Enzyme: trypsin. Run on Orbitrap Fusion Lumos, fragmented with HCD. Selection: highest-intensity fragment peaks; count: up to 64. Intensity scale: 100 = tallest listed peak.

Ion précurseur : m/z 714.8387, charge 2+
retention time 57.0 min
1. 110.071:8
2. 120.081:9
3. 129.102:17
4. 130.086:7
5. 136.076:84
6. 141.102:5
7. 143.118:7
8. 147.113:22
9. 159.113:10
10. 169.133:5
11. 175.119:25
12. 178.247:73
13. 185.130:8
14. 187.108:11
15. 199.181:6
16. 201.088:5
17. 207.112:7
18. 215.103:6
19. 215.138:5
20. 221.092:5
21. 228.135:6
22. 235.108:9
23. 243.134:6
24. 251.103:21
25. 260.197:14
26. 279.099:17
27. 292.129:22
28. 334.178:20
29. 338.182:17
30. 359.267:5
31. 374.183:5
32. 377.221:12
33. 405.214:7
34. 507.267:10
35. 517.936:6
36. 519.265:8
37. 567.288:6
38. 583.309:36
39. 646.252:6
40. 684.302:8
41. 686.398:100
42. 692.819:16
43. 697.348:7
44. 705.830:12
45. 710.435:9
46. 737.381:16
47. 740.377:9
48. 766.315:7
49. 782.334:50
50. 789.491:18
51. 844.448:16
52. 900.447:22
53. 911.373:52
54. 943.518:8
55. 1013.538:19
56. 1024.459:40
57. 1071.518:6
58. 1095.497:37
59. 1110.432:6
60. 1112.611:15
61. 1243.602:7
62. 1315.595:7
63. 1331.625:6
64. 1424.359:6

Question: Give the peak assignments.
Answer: y1 +R = 175.119, y2 +Y = 338.182, y6 = 782.334, y7 +E = 911.373, y8 +L = 1024.459, y9 +A = 1095.497, y11 +GY = 1315.595, b3 +LGY = 334.178, b4 +A = 405.214, a2 = 143.118, a4 = 377.221, prec-H2O++ = 705.830, int. GYA = 292.129, imm(Y) = 136.076

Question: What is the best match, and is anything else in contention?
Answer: LGYALEGEEEYR
Conf.: 0.99

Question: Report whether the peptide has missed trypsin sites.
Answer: Missed cleavages: none.

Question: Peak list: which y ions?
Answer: y1, y2, y6, y7, y8, y9 and y11.